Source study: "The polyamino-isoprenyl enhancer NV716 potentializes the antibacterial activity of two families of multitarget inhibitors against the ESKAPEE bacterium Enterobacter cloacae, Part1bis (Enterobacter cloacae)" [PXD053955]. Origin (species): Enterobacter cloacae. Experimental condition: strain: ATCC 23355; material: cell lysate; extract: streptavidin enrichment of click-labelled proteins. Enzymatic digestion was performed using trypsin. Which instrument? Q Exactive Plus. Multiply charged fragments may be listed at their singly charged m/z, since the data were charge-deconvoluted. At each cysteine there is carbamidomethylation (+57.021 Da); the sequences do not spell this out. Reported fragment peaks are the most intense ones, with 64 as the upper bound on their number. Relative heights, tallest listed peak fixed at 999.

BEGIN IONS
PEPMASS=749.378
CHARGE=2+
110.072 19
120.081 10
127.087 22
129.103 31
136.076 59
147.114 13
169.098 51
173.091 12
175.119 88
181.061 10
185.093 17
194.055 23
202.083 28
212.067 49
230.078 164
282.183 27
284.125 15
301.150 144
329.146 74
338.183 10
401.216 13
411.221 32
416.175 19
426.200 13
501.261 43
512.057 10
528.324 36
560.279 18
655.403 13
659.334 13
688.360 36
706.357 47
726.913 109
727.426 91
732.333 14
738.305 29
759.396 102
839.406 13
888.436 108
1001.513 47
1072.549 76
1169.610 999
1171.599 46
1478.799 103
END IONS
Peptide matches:
- S[+27.9949]NVPALEACPQKR 0.55
- [+27.9949]-SNVPALEACPQKR 0.30
These differ only in where the modification sits.
Organism: Enterobacter cloacae
Peak annotations for the leading candidate: y1+ (175.119), y4+ (528.324), y5+ (688.360), y6+ (759.396), y7+ (888.436), y8+ (1001.513), y8++ (501.261), y9+ (1072.549), y10+ (1169.610), b2+ (230.078), b3+ (329.146), b4+ (426.200), b2-H2O+ (212.067), a2+ (202.083), a3+ (301.150), int(PA) (169.098), int(PAL) (282.183), int(PALE) (411.221)